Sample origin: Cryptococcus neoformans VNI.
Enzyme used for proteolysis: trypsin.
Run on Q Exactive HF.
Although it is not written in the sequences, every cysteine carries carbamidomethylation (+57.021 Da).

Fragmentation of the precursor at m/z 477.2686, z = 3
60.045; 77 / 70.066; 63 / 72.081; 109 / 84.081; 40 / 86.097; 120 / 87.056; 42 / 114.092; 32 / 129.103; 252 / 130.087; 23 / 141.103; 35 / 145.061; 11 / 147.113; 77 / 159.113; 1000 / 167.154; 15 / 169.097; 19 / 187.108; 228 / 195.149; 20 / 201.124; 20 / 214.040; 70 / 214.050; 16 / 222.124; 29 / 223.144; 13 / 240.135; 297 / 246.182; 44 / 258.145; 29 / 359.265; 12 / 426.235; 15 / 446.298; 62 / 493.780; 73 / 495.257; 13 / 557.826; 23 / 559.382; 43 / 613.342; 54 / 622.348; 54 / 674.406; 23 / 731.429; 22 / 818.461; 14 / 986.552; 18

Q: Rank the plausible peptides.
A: SVEKPASGDLSIVK 99%

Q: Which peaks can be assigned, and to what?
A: 60.045 [a1] | 70.066 [imm(P)] | 72.081 [imm(V)] | 84.081 [imm(K-NH3)] | 86.097 [imm(L/I)] | 129.103 [y1-H2O] | 130.087 [y1-NH3] | 145.061 [int(SG)] | 147.113 [y1] | 159.113 [a2] | 169.097 [b2-H2O] | 187.108 [b2] | 201.124 [int(LS)] | 240.135 [int(EK-H2O)] | 246.182 [y2] | 258.145 [int(EK)] | 359.265 [y3] | 426.235 [b4-H2O] | 446.298 [y4] | 493.780 [y10^2] | 557.826 [y11^2] | 559.382 [y5] | 613.342 [y12-H2O^2] | 622.348 [y12^2] | 674.406 [y6] | 731.429 [y7] | 818.461 [y8] | 986.552 [y10]

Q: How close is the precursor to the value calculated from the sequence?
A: The m/z should be 477.2681 in theory, so the error is +1.1 ppm.

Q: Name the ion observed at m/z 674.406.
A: The ion observed at m/z 674.406 is y6. It represents the last 6 residues (DLSIVK), charge 1+.

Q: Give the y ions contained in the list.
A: y1, y2, y3, y4, y5, y6, y7, y8, y10, y11 and y12.

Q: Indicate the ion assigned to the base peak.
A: What appears at m/z 159.113 is a2, namely the first 2 residues (SV), charge 1+, minus CO.